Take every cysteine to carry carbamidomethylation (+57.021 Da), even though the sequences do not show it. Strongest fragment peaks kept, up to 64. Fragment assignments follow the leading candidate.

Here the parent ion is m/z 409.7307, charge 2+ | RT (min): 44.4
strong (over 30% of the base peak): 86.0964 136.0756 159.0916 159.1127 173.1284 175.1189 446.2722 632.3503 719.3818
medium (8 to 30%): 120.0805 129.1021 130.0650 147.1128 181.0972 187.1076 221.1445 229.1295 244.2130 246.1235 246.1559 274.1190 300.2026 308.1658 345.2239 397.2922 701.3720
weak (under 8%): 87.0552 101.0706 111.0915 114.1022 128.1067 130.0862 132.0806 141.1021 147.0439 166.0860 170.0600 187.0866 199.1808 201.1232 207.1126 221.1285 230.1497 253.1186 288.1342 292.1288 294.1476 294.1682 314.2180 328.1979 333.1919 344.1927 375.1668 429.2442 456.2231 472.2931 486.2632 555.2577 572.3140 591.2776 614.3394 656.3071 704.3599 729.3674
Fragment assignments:
175.1189	y1 +R
246.1559	y2 +A
345.2239	y3 +V
446.2722	y4 +T
632.3503	y5 +W
719.3818	y6 +S
187.1076	b2 +VS
229.1295	y2-NH3
328.1979	y3-NH3
429.2442	y4-NH3
614.3394	y5-H2O
308.1658	y5-NH3++
701.3720	y6-H2O
456.2231	b4-H2O
159.1127	a2
173.1284	int(TV-CO)
201.1232	int(TV)
246.1235	int(SW-CO)
274.1190	int(SW)
288.1342	int(WT)
375.1668	int(SWT)
159.0916	Imm-W
Best match: VSWTVAR, probability 99%
PTMs: none | Formula: C37H59N11O10 | Theoretical neutral mass: 817.4446 Da | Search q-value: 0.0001 | Precursor neutral mass: 817.447 Da | Residues whose order the peaks leave open: none

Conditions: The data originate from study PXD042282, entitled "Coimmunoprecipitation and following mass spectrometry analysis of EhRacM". In terms of species, the sample is from Entamoeba histolytica HM-1:IMSS. Conditions of this sample: strain: HM-1:IMSS; material: trophozoites; genotype: empty vector (pEhEx-HA mock); treatment: DSP crosslinking; medium: BIS medium; extract: anti-HA co-immunoprecipitation eluate. Proteolysis was carried out with trypsin. Acquired on Orbitrap Fusion Lumos.